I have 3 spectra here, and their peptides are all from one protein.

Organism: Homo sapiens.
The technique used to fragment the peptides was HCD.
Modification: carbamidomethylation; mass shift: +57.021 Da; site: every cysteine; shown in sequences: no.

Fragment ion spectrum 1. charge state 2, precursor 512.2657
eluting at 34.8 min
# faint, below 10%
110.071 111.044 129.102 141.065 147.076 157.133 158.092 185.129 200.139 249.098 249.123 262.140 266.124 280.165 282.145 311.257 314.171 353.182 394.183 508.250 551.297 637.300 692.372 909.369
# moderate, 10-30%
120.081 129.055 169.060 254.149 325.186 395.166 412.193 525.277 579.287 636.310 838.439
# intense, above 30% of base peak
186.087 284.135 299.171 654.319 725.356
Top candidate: ANLAEIQHQ
Reliability: confident, 99%
Identified fragments: 147.08 = y1, 284.14 = y2, 412.19 = y3, 525.28 = y4, 654.32 = y5, 725.36 = y6, 838.44 = y7, 186.09 = b2, 299.17 = b3, 266.12 = y2-H2O, 394.18 = y3-H2O, 395.17 = y3-NH3, 508.25 = y4-NH3, 636.31 = y5-H2O, 169.06 = b2-NH3, 282.15 = b3-NH3, 353.18 = b4-NH3, 158.09 = a2, 157.13 = int(LA-CO), 185.13 = int(LA), 314.17 = int(LAE), 110.07 = imm H

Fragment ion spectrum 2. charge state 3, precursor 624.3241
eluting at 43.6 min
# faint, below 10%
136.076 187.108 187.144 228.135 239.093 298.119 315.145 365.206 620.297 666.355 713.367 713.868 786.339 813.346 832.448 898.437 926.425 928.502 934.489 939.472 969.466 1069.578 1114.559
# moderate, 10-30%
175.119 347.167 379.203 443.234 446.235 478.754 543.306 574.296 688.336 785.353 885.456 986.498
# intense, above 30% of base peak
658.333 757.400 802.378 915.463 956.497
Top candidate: RVMGVDVQALNNQVGDR
Reliability: confident, 99%
Identified fragments: 175.12 = y1, 347.17 = y3, 446.24 = y4, 574.30 = y5, 688.34 = y6, 802.38 = y7, 915.46 = y8, 986.50 = y9, 1114.56 = y10, 543.31 = b5, 658.33 = b6, 757.40 = b7, 379.20 = b7(2+), 885.46 = b8, 443.23 = b8(2+), 956.50 = b9, 478.75 = b9(2+), 1069.58 = b10, 713.37 = b13(2+), 785.35 = y7-NH3, 898.44 = y8-NH3, 969.47 = y9-NH3, 939.47 = b9-NH3, 928.50 = a9, 228.14 = int(VQ), 713.87 = b13(2+) isotope

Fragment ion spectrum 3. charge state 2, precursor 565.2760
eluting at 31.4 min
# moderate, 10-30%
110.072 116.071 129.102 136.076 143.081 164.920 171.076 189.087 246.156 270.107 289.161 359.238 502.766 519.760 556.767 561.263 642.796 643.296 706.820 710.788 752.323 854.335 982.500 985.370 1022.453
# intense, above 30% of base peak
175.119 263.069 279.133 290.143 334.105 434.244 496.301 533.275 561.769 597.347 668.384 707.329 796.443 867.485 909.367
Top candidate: M(+15.99)DAQATHLAR
Reliability: confident, 99%
Identified fragments: 175.12 = y1, 246.16 = y2, 359.24 = y3, 496.30 = y4, 597.35 = y5, 668.38 = y6, 796.44 = y7, 867.49 = y8, 434.24 = y8(2+), 982.50 = y9, 263.07 = b2, 334.11 = b3, 270.11 = b3-CH4SO, 533.28 = precursor-CH4SO(2+), 556.77 = precursor-NH3(2+), 110.07 = imm H

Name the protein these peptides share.
RIB43A-like with coiled-coils protein 1 (RIBC1, Q8N443).

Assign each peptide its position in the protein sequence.
RVMGVDVQALNNQVGDR (36-52), MDAQATHLAR (192-201), ANLAEIQHQ (239-247).

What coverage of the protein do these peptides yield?
They account for 36 of the protein's 379 residues (9%).